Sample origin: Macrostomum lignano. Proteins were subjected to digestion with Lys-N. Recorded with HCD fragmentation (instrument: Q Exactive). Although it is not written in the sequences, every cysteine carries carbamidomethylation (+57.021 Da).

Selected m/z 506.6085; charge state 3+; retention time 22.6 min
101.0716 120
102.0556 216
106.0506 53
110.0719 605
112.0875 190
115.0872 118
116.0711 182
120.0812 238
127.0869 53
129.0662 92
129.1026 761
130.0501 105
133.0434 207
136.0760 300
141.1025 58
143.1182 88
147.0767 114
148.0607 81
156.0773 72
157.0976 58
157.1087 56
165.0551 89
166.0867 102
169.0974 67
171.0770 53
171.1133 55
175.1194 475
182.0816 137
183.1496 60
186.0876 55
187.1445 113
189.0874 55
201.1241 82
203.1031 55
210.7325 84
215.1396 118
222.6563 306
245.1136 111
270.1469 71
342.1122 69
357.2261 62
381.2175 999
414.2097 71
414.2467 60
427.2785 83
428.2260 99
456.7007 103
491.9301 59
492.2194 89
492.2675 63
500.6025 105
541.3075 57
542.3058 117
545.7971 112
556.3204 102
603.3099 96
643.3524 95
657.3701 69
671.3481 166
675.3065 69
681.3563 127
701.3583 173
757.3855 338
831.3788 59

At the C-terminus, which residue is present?
Arginine, R.

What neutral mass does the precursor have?
1516.804 Da, where the mass equals 3 times (m/z − 1.00728).

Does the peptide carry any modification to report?
No, there is none to report.

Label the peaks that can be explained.
175.12 = y1; 222.66 = y3++; 381.22 = y6++; 545.80 = y9++; 603.31 = y10++; 681.36 = y11++; 157.10 = b2; 428.23 = b4; 541.31 = b5; 757.39 = b7; 157.11 = y1-H2O; 427.28 = y3-NH3; 556.32 = y4-NH3; 657.37 = y5-NH3; 701.36 = y12-NH3++; 129.10 = a2; 500.60 = prec-H2O+++; 171.08 = ST-H2O internal; 187.14 = IT-CO internal; 189.09 = ST internal; 215.14 = IT internal; 102.06 = immonium E; 112.09 = immonium R-NH3

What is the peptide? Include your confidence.
  VGRDITDSTELRR (0.99)

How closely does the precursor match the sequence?
Calculated m/z: 506.6059; error: +5.2 ppm.

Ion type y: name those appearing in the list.
y1, y3, y6, y9, y10 and y11.